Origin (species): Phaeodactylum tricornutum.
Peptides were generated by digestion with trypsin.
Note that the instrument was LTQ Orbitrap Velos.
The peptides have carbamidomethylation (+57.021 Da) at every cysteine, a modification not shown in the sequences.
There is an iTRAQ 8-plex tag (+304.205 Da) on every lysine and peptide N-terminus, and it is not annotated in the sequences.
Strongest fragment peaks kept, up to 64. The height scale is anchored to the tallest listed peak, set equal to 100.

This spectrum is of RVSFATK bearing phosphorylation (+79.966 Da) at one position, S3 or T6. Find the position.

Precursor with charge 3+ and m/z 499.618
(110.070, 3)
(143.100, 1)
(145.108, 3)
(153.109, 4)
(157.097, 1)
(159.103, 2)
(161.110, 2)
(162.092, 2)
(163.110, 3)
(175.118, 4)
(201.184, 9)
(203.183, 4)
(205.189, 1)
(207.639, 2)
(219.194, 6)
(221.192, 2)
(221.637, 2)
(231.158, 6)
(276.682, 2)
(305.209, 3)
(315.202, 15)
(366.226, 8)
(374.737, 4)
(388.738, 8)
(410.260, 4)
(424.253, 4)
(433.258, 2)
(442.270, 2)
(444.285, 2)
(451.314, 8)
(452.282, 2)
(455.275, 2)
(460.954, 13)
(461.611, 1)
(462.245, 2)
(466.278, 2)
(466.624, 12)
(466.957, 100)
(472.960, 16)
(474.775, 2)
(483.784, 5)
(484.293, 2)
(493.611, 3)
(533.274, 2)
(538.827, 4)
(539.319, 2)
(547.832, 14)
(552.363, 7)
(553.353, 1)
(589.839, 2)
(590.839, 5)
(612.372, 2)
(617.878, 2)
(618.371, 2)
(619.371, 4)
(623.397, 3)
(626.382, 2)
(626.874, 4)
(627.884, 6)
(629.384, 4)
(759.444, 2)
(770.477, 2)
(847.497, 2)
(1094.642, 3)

The modification is placed on S3, which gives RVS(+79.97)FATK. The assignment to S3 agrees with y2 at 552.363, y3 at 623.397 and y4 at 770.477, while the assignment to T6 does not.

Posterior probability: 0.98
Fragment matches: 231.158: b1^2; 276.682: y2^2; 305.209: whole tag; 315.202: b3-H3PO4^2; 388.738: b4-H3PO4^2; 424.253: b5-H3PO4^2; 451.314: y1; 466.957: parent-H3PO4^3; 474.775: b6-H3PO4^2; 493.611: parent-H2O^3; 552.363: y2; 623.397: y3; 770.477: y4; 847.497: b5-H3PO4